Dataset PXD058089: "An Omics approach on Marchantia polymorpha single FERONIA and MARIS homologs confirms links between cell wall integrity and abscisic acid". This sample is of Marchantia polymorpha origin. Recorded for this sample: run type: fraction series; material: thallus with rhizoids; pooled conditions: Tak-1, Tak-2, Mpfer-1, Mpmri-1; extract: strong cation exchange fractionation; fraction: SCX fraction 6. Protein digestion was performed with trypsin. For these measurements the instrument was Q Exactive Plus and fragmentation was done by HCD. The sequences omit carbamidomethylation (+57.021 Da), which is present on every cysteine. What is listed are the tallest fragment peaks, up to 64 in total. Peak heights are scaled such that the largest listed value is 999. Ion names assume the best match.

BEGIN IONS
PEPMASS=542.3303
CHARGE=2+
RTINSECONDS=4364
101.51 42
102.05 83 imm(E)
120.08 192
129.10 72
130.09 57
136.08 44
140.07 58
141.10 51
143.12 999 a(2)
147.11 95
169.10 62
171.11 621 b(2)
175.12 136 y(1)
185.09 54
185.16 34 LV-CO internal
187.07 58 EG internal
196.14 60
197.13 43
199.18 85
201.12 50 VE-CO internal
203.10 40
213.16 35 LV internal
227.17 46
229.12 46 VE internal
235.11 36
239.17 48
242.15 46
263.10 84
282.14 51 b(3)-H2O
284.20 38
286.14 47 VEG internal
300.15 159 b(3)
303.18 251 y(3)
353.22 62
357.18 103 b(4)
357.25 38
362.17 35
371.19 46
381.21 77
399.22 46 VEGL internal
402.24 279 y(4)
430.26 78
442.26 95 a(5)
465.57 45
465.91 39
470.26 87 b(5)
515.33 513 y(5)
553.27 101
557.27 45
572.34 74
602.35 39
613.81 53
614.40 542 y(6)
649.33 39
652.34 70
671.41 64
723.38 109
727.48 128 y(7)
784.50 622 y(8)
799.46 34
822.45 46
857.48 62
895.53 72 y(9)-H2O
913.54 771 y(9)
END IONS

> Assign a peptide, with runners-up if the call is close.
1. AVEGLVLVGAR: confident